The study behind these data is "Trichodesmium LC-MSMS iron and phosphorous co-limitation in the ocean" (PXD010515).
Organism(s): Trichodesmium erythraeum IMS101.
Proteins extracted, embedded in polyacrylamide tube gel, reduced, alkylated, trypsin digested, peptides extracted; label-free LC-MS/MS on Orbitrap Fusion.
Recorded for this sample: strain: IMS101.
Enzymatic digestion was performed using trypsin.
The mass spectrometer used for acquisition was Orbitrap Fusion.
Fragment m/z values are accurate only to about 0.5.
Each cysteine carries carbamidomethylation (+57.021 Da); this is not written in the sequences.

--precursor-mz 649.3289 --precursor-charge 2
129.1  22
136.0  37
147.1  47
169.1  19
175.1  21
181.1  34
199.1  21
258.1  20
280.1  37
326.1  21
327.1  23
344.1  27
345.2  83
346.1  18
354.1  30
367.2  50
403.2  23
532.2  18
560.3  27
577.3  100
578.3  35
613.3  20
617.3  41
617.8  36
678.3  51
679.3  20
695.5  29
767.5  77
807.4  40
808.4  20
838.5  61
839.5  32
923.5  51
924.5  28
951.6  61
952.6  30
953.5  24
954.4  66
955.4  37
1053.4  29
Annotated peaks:
- 147.1: y1
- 367.2: y3
- 577.3: y5
- 678.3: y6
- 807.4: y7
- 954.4: y8
- 1053.4: y9
- 344.1: b3
- 129.1: y1-H2O
- 560.3: y5-NH3
- 326.1: b3-H2O
- 327.1: b3-NH3
- 136.0: imm. Y
- 578.3: y5 isotope
- 679.3: y6 isotope
- 808.4: y7 isotope
- 955.4: y8 isotope
Peptide: M[Oxidation]PVFETPIGYK [very high]
Mods: oxidation on M1
Formula: C61H92N12O17S
Theoretical neutral mass: 1296.6424 Da
Mass error: +0.6 ppm
Bond coverage: 7 of 10
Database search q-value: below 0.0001